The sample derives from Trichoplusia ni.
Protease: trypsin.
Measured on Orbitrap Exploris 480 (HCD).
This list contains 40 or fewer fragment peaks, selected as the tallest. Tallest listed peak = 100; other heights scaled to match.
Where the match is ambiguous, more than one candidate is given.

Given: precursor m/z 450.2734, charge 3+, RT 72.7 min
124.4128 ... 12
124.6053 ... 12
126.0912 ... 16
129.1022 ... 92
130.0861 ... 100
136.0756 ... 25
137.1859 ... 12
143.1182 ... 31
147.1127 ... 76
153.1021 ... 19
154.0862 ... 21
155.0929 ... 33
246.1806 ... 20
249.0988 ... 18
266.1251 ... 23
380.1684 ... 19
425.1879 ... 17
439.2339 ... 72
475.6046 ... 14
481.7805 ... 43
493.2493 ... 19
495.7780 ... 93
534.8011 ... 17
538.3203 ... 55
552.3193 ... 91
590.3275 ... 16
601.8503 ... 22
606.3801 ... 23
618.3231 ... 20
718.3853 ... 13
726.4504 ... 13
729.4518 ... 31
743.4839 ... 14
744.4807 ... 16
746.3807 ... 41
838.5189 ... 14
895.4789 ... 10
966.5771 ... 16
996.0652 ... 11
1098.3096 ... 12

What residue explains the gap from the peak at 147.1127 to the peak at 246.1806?
The spacing comes out at 99.0679. That corresponds to valine (V), residue mass 99.0684.

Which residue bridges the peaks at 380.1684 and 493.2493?
gap=113.0809; residue=leucine or isoleucine (L/I); residue mass=113.0841

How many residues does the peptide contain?
11 residues long.

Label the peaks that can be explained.
y1 147.1127 | y2 246.1806 | y6 743.4839 | y10^2+ 606.3801 | b2 266.1251 | b3 380.1684 | b4 493.2493 | b7^2+ 439.2339 | b8^2+ 495.7780 | b9^2+ 552.3193 | b10^2+ 601.8503 | y1-H2O 129.1022 | y1-NH3 130.0861 | y6-NH3 726.4504 | b2-NH3 249.0988

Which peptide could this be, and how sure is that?
1. HQNLLDRLLVK [98%]